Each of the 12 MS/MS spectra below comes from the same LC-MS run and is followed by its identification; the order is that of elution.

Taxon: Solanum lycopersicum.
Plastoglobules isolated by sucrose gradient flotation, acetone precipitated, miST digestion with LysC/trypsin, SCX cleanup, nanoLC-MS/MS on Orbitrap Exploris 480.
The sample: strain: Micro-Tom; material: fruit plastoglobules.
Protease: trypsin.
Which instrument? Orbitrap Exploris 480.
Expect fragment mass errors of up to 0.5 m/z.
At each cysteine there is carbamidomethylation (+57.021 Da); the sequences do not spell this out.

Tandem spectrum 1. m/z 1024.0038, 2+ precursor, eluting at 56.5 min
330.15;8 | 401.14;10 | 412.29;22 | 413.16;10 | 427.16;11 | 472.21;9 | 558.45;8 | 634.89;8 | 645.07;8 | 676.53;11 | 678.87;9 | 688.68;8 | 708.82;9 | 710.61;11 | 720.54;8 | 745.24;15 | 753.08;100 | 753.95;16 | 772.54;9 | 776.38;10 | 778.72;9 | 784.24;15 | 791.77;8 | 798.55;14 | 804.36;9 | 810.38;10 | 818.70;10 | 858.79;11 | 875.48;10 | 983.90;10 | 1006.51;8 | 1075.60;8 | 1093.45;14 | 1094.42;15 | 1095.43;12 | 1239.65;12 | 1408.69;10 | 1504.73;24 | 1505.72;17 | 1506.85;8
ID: AAEEAAPPAPTATAEGEAPPAK
Confidence in the match: 0.90
Fragment assignments:
330.15;8 (unknown) | 401.14;10 (b4) | 412.29;22 (y4) | 413.16;10 (unknown) | 427.16;11 (unknown) | 472.21;9 (b5) | 558.45;8 (unknown) | 634.89;8 (unknown) | 645.07;8 (unknown) | 676.53;11 (unknown) | 678.87;9 (unknown) | 688.68;8 (unknown) | 708.82;9 (unknown) | 710.61;11 (unknown) | 720.54;8 (unknown) | 745.24;15 (unknown) | 753.08;100 (y16^2+) | 753.95;16 (unknown) | 772.54;9 (unknown) | 776.38;10 (unknown) | 778.72;9 (unknown) | 784.24;15 (unknown) | 791.77;8 (unknown) | 798.55;14 (y8) | 804.36;9 (unknown) | 810.38;10 (unknown) | 818.70;10 (unknown) | 858.79;11 (unknown) | 875.48;10 (unknown) | 983.90;10 (unknown) | 1006.51;8 (b11) | 1075.60;8 (unknown) | 1093.45;14 (unknown) | 1094.42;15 (unknown) | 1095.43;12 (unknown) | 1239.65;12 (y13) | 1408.69;10 (unknown) | 1504.73;24 (y16) | 1505.72;17 (y16 M+1) | 1506.85;8 (unknown)

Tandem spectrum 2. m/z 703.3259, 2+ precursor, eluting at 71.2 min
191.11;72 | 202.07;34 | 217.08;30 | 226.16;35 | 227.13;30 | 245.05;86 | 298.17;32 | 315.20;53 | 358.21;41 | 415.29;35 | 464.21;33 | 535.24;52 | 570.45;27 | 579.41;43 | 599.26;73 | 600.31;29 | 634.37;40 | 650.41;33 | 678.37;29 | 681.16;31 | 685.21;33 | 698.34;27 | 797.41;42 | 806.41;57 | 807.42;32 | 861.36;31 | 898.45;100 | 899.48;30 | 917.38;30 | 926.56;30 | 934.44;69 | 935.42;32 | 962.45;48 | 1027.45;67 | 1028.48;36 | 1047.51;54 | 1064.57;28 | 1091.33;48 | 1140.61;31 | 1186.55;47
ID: NSLETYVYNM[Oxidation]R
Confidence in the match: 0.99
Fragment assignments:
191.11;72 (unknown) | 202.07;34 (b2) | 217.08;30 (unknown) | 226.16;35 (unknown) | 227.13;30 (unknown) | 245.05;86 (unknown) | 298.17;32 (b3-NH3) | 315.20;53 (b3) | 358.21;41 (unknown) | 415.29;35 (unknown) | 464.21;33 (unknown) | 535.24;52 (unknown) | 570.45;27 (unknown) | 579.41;43 (unknown) | 599.26;73 (y4) | 600.31;29 (y4 M+1) | 634.37;40 (unknown) | 650.41;33 (unknown) | 678.37;29 (unknown) | 681.16;31 (unknown) | 685.21;33 (unknown) | 698.34;27 (y5) | 797.41;42 (unknown) | 806.41;57 (unknown) | 807.42;32 (unknown) | 861.36;31 (y6) | 898.45;100 (unknown) | 899.48;30 (unknown) | 917.38;30 (unknown) | 926.56;30 (unknown) | 934.44;69 (unknown) | 935.42;32 (unknown) | 962.45;48 (y7) | 1027.45;67 (unknown) | 1028.48;36 (unknown) | 1047.51;54 (unknown) | 1064.57;28 (unknown) | 1091.33;48 (y8) | 1140.61;31 (unknown) | 1186.55;47 (unknown)

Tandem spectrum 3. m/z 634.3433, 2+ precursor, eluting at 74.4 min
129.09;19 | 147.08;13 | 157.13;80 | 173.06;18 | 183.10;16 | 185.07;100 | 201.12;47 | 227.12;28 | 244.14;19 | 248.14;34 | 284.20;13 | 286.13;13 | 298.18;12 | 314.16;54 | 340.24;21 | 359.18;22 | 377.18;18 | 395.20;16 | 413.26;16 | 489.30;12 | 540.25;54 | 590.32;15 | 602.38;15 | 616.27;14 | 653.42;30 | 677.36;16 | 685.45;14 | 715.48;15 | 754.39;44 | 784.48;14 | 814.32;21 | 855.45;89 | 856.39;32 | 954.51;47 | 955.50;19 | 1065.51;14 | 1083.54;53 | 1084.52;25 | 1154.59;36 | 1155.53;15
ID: LAEVTTLYETK
Confidence in the match: 0.99
Fragment assignments:
129.09;19 (y1-H2O) | 147.08;13 (y1) | 157.13;80 (a2) | 173.06;18 (unknown) | 183.10;16 (unknown) | 185.07;100 (b2) | 201.12;47 (unknown) | 227.12;28 (unknown) | 244.14;19 (unknown) | 248.14;34 (y2) | 284.20;13 (unknown) | 286.13;13 (a3) | 298.18;12 (unknown) | 314.16;54 (b3) | 340.24;21 (unknown) | 359.18;22 (y3-H2O) | 377.18;18 (y3) | 395.20;16 (b4-H2O) | 413.26;16 (b4) | 489.30;12 (unknown) | 540.25;54 (y4) | 590.32;15 (unknown) | 602.38;15 (unknown) | 616.27;14 (unknown) | 653.42;30 (y5) | 677.36;16 (unknown) | 685.45;14 (unknown) | 715.48;15 (unknown) | 754.39;44 (y6) | 784.48;14 (unknown) | 814.32;21 (unknown) | 855.45;89 (y7) | 856.39;32 (y7 M+1) | 954.51;47 (y8) | 955.50;19 (y8 M+1) | 1065.51;14 (y9-H2O) | 1083.54;53 (y9) | 1084.52;25 (y9 M+1) | 1154.59;36 (y10) | 1155.53;15 (y10 M+1)

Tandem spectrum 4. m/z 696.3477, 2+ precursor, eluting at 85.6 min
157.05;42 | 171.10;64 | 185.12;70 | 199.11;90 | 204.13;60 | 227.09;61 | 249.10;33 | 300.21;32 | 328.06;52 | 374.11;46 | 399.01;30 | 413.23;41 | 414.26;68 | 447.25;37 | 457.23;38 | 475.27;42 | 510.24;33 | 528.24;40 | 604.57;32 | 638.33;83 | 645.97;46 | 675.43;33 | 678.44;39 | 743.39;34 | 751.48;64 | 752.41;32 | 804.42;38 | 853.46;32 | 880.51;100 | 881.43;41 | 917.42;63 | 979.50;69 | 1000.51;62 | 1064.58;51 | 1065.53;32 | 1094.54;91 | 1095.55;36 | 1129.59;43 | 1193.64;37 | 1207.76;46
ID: TPEFLEM[Oxidation]NPIGK
Confidence in the match: 0.99
Fragment assignments:
157.05;42 (unknown) | 171.10;64 (a2) | 185.12;70 (unknown) | 199.11;90 (b2) | 204.13;60 (y2) | 227.09;61 (unknown) | 249.10;33 (unknown) | 300.21;32 (a3) | 328.06;52 (b3) | 374.11;46 (unknown) | 399.01;30 (unknown) | 413.23;41 (unknown) | 414.26;68 (y4) | 447.25;37 (a4) | 457.23;38 (b4-H2O) | 475.27;42 (b4) | 510.24;33 (unknown) | 528.24;40 (y5) | 604.57;32 (unknown) | 638.33;83 (unknown) | 645.97;46 (y11^2+) | 675.43;33 (y6) | 678.44;39 (unknown) | 743.39;34 (unknown) | 751.48;64 (unknown) | 752.41;32 (unknown) | 804.42;38 (y7) | 853.46;32 (unknown) | 880.51;100 (unknown) | 881.43;41 (unknown) | 917.42;63 (y8) | 979.50;69 (unknown) | 1000.51;62 (unknown) | 1064.58;51 (y9) | 1065.53;32 (y9 M+1) | 1094.54;91 (unknown) | 1095.55;36 (unknown) | 1129.59;43 (unknown) | 1193.64;37 (y10) | 1207.76;46 (unknown)

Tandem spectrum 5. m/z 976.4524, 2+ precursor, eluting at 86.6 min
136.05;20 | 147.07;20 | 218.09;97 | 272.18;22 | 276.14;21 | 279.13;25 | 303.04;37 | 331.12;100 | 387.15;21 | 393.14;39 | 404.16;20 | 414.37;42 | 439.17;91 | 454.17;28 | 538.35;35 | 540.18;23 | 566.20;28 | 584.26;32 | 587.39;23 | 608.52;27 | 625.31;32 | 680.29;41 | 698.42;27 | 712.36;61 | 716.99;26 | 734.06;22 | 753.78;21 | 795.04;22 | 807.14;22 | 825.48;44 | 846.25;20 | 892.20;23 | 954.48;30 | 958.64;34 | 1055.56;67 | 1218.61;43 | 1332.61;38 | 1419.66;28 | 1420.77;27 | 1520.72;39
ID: CGLTTSNYTELSSVYEK
Confidence in the match: 0.99
Fragment assignments:
136.05;20 (imm. Y) | 147.07;20 (y1) | 218.09;97 (b2) | 272.18;22 (unknown) | 276.14;21 (y2) | 279.13;25 (unknown) | 303.04;37 (a3) | 331.12;100 (b3) | 387.15;21 (unknown) | 393.14;39 (unknown) | 404.16;20 (a4) | 414.37;42 (unknown) | 439.17;91 (y3) | 454.17;28 (unknown) | 538.35;35 (y4) | 540.18;23 (unknown) | 566.20;28 (unknown) | 584.26;32 (unknown) | 587.39;23 (unknown) | 608.52;27 (unknown) | 625.31;32 (y5) | 680.29;41 (unknown) | 698.42;27 (unknown) | 712.36;61 (y6) | 716.99;26 (unknown) | 734.06;22 (unknown) | 753.78;21 (unknown) | 795.04;22 (unknown) | 807.14;22 (unknown) | 825.48;44 (y7) | 846.25;20 (unknown) | 892.20;23 (unknown) | 954.48;30 (y8) | 958.64;34 (unknown) | 1055.56;67 (y9) | 1218.61;43 (y10) | 1332.61;38 (y11) | 1419.66;28 (y12) | 1420.77;27 (y12 M+1) | 1520.72;39 (y13)

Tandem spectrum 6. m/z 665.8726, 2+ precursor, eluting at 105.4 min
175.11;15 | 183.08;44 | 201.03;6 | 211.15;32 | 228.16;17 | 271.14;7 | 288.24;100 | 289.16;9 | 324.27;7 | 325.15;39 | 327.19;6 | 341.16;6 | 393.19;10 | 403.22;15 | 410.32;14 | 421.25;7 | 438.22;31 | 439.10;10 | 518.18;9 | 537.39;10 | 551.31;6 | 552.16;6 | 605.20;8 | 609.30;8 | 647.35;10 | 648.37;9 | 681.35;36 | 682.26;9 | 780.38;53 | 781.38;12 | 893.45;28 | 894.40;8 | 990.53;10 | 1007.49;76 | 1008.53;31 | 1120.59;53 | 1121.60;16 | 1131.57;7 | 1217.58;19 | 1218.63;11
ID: IPLNLVYDDIR
Confidence in the match: 0.99
Fragment assignments:
175.11;15 (y1) | 183.08;44 (a2) | 201.03;6 (unknown) | 211.15;32 (b2) | 228.16;17 (unknown) | 271.14;7 (y2-NH3) | 288.24;100 (y2) | 289.16;9 (unknown) | 324.27;7 (b3) | 325.15;39 (unknown) | 327.19;6 (unknown) | 341.16;6 (y5^2+) | 393.19;10 (unknown) | 403.22;15 (y3) | 410.32;14 (a4) | 421.25;7 (b4-NH3) | 438.22;31 (b4) | 439.10;10 (b4 M+1) | 518.18;9 (y4) | 537.39;10 (unknown) | 551.31;6 (b5) | 552.16;6 (unknown) | 605.20;8 (unknown) | 609.30;8 (y10^2+) | 647.35;10 (unknown) | 648.37;9 (unknown) | 681.35;36 (y5) | 682.26;9 (y5 M+1) | 780.38;53 (y6) | 781.38;12 (y6 M+1) | 893.45;28 (y7) | 894.40;8 (y7 M+1) | 990.53;10 (y8-NH3) | 1007.49;76 (y8) | 1008.53;31 (y8 M+1) | 1120.59;53 (y9) | 1121.60;16 (y9 M+1) | 1131.57;7 (unknown) | 1217.58;19 (y10) | 1218.63;11 (y10 M+1)

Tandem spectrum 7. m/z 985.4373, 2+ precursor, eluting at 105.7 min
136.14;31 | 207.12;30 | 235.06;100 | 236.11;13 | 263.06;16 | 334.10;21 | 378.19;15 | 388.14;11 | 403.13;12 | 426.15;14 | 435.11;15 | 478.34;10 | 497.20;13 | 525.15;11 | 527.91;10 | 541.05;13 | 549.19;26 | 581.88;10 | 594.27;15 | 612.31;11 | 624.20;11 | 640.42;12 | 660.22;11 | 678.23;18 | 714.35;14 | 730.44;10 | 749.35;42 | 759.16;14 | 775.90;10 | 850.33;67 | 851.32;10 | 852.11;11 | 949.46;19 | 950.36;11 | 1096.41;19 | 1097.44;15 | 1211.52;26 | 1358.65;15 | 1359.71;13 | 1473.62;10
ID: YAVYDFDFVTAENCQK
Confidence in the match: 0.99
Fragment assignments:
136.14;31 (unknown) | 207.12;30 (a2) | 235.06;100 (b2) | 236.11;13 (unknown) | 263.06;16 (unknown) | 334.10;21 (b3) | 378.19;15 (unknown) | 388.14;11 (unknown) | 403.13;12 (unknown) | 426.15;14 (unknown) | 435.11;15 (y3) | 478.34;10 (unknown) | 497.20;13 (b4) | 525.15;11 (unknown) | 527.91;10 (unknown) | 541.05;13 (unknown) | 549.19;26 (y4) | 581.88;10 (unknown) | 594.27;15 (b5-H2O) | 612.31;11 (b5) | 624.20;11 (unknown) | 640.42;12 (unknown) | 660.22;11 (y5-H2O) | 678.23;18 (y5) | 714.35;14 (unknown) | 730.44;10 (unknown) | 749.35;42 (y6) | 759.16;14 (b6) | 775.90;10 (unknown) | 850.33;67 (y7) | 851.32;10 (y7 M+1) | 852.11;11 (unknown) | 949.46;19 (y8) | 950.36;11 (y8 M+1) | 1096.41;19 (y9) | 1097.44;15 (y9 M+1) | 1211.52;26 (y10) | 1358.65;15 (y11) | 1359.71;13 (y11 M+1) | 1473.62;10 (y12)

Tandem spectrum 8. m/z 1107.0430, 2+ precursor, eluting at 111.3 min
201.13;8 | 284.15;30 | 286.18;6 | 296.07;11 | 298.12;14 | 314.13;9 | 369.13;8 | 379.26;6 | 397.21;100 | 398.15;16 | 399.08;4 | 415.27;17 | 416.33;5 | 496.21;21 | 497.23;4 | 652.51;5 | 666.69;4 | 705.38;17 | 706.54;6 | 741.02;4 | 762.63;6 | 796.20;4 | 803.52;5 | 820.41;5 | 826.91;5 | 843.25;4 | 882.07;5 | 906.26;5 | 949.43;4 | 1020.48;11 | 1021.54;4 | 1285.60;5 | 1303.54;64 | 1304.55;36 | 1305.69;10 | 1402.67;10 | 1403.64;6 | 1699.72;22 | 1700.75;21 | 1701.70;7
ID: [Acetyl]-ASLTVPAEVPSVAEDCEQLR
Confidence in the match: 0.99
Fragment assignments:
201.13;8 (b2) | 284.15;30 (unknown) | 286.18;6 (a3) | 296.07;11 (b3-H2O) | 298.12;14 (unknown) | 314.13;9 (b3) | 369.13;8 (unknown) | 379.26;6 (unknown) | 397.21;100 (b4-H2O) | 398.15;16 (b4-H2O M+1) | 399.08;4 (unknown) | 415.27;17 (b4) | 416.33;5 (y3) | 496.21;21 (b5-H2O) | 497.23;4 (b5-H2O M+1) | 652.51;5 (y11^2+) | 666.69;4 (unknown) | 705.38;17 (y5) | 706.54;6 (y5 M+1) | 741.02;4 (unknown) | 762.63;6 (unknown) | 796.20;4 (unknown) | 803.52;5 (unknown) | 820.41;5 (y6) | 826.91;5 (unknown) | 843.25;4 (unknown) | 882.07;5 (unknown) | 906.26;5 (unknown) | 949.43;4 (y7) | 1020.48;11 (y8) | 1021.54;4 (y8 M+1) | 1285.60;5 (y11-H2O) | 1303.54;64 (y11) | 1304.55;36 (y11 M+1) | 1305.69;10 (unknown) | 1402.67;10 (y12) | 1403.64;6 (y12 M+1) | 1699.72;22 (y15) | 1700.75;21 (y15 M+1) | 1701.70;7 (unknown)

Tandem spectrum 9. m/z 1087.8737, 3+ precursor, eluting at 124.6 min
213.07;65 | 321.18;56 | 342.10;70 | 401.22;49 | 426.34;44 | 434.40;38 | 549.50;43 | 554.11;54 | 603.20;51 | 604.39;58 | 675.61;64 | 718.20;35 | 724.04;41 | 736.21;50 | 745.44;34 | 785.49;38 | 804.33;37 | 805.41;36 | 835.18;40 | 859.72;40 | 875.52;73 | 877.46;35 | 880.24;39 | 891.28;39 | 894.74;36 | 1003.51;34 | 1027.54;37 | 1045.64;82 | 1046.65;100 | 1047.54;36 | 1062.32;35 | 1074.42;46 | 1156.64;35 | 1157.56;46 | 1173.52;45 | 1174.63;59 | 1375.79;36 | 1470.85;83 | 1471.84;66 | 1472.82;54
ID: VTDLAFDDITPEDPDFPSIQGLAEAGLLSSK
Confidence in the match: 0.90
Fragment assignments:
213.07;65 (unknown) | 321.18;56 (y3) | 342.10;70 (unknown) | 401.22;49 (unknown) | 426.34;44 (unknown) | 434.40;38 (y4) | 549.50;43 (unknown) | 554.11;54 (unknown) | 603.20;51 (unknown) | 604.39;58 (y6) | 675.61;64 (y7) | 718.20;35 (unknown) | 724.04;41 (unknown) | 736.21;50 (y15^2+) | 745.44;34 (unknown) | 785.49;38 (unknown) | 804.33;37 (y8) | 805.41;36 (unknown) | 835.18;40 (unknown) | 859.72;40 (unknown) | 875.52;73 (y9) | 877.46;35 (b8) | 880.24;39 (unknown) | 891.28;39 (unknown) | 894.74;36 (unknown) | 1003.51;34 (unknown) | 1027.54;37 (unknown) | 1045.64;82 (y11) | 1046.65;100 (unknown) | 1047.54;36 (unknown) | 1062.32;35 (unknown) | 1074.42;46 (unknown) | 1156.64;35 (unknown) | 1157.56;46 (unknown) | 1173.52;45 (unknown) | 1174.63;59 (unknown) | 1375.79;36 (unknown) | 1470.85;83 (y15) | 1471.84;66 (y15 M+1) | 1472.82;54 (unknown)

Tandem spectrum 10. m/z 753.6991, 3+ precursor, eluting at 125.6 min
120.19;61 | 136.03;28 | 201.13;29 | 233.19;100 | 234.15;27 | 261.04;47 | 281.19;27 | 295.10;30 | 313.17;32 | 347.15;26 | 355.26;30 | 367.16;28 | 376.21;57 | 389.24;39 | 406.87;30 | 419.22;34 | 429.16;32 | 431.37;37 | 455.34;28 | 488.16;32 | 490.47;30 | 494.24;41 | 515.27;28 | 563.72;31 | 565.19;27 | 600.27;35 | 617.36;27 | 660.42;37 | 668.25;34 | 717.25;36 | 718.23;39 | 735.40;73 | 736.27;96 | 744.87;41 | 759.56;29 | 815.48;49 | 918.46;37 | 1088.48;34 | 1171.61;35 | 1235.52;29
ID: FLDMFGDVVM[Oxidation]GISHSLFAEK
Confidence in the match: 0.90
Fragment assignments:
120.19;61 (imm. F) | 136.03;28 (unknown) | 201.13;29 (unknown) | 233.19;100 (a2) | 234.15;27 (unknown) | 261.04;47 (b2) | 281.19;27 (unknown) | 295.10;30 (unknown) | 313.17;32 (unknown) | 347.15;26 (y3) | 355.26;30 (unknown) | 367.16;28 (unknown) | 376.21;57 (b3) | 389.24;39 (unknown) | 406.87;30 (y11-H2O^3+ or y11-NH3^3+) | 419.22;34 (unknown) | 429.16;32 (unknown) | 431.37;37 (unknown) | 455.34;28 (unknown) | 488.16;32 (unknown) | 490.47;30 (unknown) | 494.24;41 (y4) | 515.27;28 (unknown) | 563.72;31 (unknown) | 565.19;27 (unknown) | 600.27;35 (unknown) | 617.36;27 (unknown) | 660.42;37 (unknown) | 668.25;34 (y12^2+) | 717.25;36 (y13^2+) | 718.23;39 (unknown) | 735.40;73 (unknown) | 736.27;96 (unknown) | 744.87;41 (unknown) | 759.56;29 (unknown) | 815.48;49 (unknown) | 918.46;37 (y8) | 1088.48;34 (y10) | 1171.61;35 (b10) | 1235.52;29 (y11)

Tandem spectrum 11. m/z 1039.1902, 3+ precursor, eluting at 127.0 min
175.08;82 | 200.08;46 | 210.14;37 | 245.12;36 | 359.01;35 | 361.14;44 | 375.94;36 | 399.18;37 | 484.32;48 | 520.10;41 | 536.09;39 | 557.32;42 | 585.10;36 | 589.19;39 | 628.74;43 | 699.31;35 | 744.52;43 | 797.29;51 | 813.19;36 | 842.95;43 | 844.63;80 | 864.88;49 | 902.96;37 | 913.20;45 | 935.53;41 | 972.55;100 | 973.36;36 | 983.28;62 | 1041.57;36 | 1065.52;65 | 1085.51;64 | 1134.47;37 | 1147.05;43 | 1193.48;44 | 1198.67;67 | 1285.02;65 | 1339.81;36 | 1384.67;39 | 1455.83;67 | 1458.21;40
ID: AQQEEIGDGANLTVSFAGELLQNAEELIR
Confidence in the match: 0.90
Fragment assignments:
175.08;82 (y1) | 200.08;46 (b2) | 210.14;37 (unknown) | 245.12;36 (unknown) | 359.01;35 (unknown) | 361.14;44 (unknown) | 375.94;36 (unknown) | 399.18;37 (unknown) | 484.32;48 (unknown) | 520.10;41 (unknown) | 536.09;39 (unknown) | 557.32;42 (unknown) | 585.10;36 (unknown) | 589.19;39 (unknown) | 628.74;43 (unknown) | 699.31;35 (b6) | 744.52;43 (unknown) | 797.29;51 (unknown) | 813.19;36 (unknown) | 842.95;43 (unknown) | 844.63;80 (y7) | 864.88;49 (unknown) | 902.96;37 (unknown) | 913.20;45 (unknown) | 935.53;41 (unknown) | 972.55;100 (y8) | 973.36;36 (y8 M+1) | 983.28;62 (unknown) | 1041.57;36 (unknown) | 1065.52;65 (unknown) | 1085.51;64 (y9) | 1134.47;37 (unknown) | 1147.05;43 (unknown) | 1193.48;44 (b23^2+) | 1198.67;67 (y10) | 1285.02;65 (unknown) | 1339.81;36 (unknown) | 1384.67;39 (y12) | 1455.83;67 (y13) | 1458.21;40 (unknown)

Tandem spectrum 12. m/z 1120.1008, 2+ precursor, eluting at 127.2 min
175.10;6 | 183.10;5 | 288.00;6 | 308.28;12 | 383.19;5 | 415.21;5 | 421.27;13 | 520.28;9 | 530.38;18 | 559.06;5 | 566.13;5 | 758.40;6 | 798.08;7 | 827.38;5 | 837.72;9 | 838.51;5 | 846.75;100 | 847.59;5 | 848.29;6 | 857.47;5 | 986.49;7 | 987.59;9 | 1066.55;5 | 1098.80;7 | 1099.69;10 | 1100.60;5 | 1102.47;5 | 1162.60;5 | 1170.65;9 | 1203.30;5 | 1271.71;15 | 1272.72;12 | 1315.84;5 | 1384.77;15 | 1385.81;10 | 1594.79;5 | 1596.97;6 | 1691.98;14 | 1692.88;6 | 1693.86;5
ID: FDDGLPPILTALEVLDNQIR
Confidence in the match: 0.99
Fragment assignments:
175.10;6 (y1) | 183.10;5 (unknown) | 288.00;6 (unknown) | 308.28;12 (unknown) | 383.19;5 (unknown) | 415.21;5 (unknown) | 421.27;13 (unknown) | 520.28;9 (a5) | 530.38;18 (y4) | 559.06;5 (unknown) | 566.13;5 (unknown) | 758.40;6 (y6) | 798.08;7 (y14^2+) | 827.38;5 (a8) | 837.72;9 (y15-H2O^2+) | 838.51;5 (unknown) | 846.75;100 (y15^2+) | 847.59;5 (unknown) | 848.29;6 (unknown) | 857.47;5 (y7) | 986.49;7 (y8) | 987.59;9 (unknown) | 1066.55;5 (unknown) | 1098.80;7 (unknown) | 1099.69;10 (y9) | 1100.60;5 (y9 M+1) | 1102.47;5 (unknown) | 1162.60;5 (unknown) | 1170.65;9 (y10) | 1203.30;5 (unknown) | 1271.71;15 (y11) | 1272.72;12 (y11 M+1) | 1315.84;5 (unknown) | 1384.77;15 (y12) | 1385.81;10 (y12 M+1) | 1594.79;5 (b15) | 1596.97;6 (unknown) | 1691.98;14 (y15) | 1692.88;6 (unknown) | 1693.86;5 (unknown)